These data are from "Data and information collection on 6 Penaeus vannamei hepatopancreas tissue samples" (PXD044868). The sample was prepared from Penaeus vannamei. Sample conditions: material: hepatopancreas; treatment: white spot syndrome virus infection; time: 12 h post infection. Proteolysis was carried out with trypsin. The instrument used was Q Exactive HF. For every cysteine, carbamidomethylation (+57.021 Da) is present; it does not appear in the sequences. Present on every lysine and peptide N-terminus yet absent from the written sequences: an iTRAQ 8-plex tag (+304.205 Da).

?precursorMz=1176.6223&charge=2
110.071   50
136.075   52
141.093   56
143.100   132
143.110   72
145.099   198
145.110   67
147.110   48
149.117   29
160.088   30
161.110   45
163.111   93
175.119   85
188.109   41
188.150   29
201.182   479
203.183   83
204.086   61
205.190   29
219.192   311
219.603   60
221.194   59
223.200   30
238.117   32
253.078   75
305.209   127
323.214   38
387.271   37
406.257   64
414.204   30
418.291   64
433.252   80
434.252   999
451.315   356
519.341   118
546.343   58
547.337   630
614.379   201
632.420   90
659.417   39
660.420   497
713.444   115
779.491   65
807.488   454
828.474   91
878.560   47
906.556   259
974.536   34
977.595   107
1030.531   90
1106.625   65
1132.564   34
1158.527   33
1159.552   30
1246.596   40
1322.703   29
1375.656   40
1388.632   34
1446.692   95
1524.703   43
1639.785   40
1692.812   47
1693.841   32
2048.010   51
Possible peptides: {"EIIFVAETDSN(deam)DVYK": "probable, 95%"}
Mods: deamidation on N11 | Calculated mass: 2351.2358 Da | Share of listed intensity explained: 63% | Protein match: Dolichyl-diphosphooligosaccharide--protein glycosyltransferase subunit 2 (C7M84_014726, A0A3R7QH39) | Species: Penaeus vannamei | Neutral mass: 2351.230 Da | Residues the ladder does not order: T8-D9, S10-N11
Annotation: 136.075 [imm Y]; 305.209 [intact tag]; 406.257 [a(1)]; 434.252 [b(1)]; 451.315 [y(1)]; 519.341 [a(2)]; 547.337 [b(2)]; 614.379 [y(2)]; 632.420 [a(3)]; 660.420 [b(3)]; 713.444 [y(3)]; 779.491 [a(4)]; 807.488 [b(4)]; 828.474 [y(4)]; 878.560 [a(5)]; 906.556 [b(5)]; 977.595 [b(6)]; 1030.531 [y(6)]; 1106.625 [b(7)]; 1246.596 [y(8)]; 1322.703 [b(9)]; 1375.656 [y(9)]; 1446.692 [y(10)]; 1639.785 [b(12)]; 1692.812 [y(12)]